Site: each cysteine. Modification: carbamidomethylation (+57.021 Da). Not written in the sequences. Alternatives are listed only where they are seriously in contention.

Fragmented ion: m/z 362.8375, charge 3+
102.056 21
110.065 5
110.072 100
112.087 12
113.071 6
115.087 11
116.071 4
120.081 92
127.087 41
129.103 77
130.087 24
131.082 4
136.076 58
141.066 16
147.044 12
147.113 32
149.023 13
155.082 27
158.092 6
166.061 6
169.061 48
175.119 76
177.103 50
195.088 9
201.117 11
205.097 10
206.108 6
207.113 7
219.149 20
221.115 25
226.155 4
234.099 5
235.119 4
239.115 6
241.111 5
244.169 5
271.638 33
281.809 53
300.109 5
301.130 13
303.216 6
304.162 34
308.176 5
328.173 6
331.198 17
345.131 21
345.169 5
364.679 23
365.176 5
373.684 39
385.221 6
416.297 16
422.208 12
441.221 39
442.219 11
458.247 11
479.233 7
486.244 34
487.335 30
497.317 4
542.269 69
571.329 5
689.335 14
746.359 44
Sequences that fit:
* EGGPGFTHER [0.99]
Mass error: +1.5 ppm | Backbone bonds with an ion: 8 of 9 | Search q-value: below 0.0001 | Source protein: Pre-mRNA splicing factor (NCU07069, Q7S6F4) | Location: 84-93 | Taxon: Neurospora crassa | Observed mass: 1085.491 Da | Order taken from the database: none
Labelled peaks: 175.119: y1, 304.162: y2, 441.221: y3, 221.115: y3^2+, 542.269: y4, 271.638: y4^2+, 689.335: y5, 345.169: y5^2+, 746.359: y6, 373.684: y6^2+, 422.208: y7^2+, 281.809: y7^3+, 479.233: y9^2+, 158.092: y1-NH3, 364.679: y6-H2O^2+, 169.061: b2-H2O, 102.056: a1, 127.087: int GP-CO, 155.082: int GP, 177.103: int GF-CO, 205.097: int GF, 239.115: int TH, 110.072: Imm-H, 112.087: Imm-R-NH3, 120.081: Imm-F

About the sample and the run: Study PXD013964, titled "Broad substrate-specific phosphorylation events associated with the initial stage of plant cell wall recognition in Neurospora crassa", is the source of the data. Material from Neurospora crassa was analysed. Recorded for this sample: strain: FGSC 2489; genotype: wild type; medium: Vogel's salts, pre-grown on 2% sucrose; treatment: cellobiose; dose: 0.5%; time: 2 minute. Digestion: trypsin. Spectra from Q Exactive.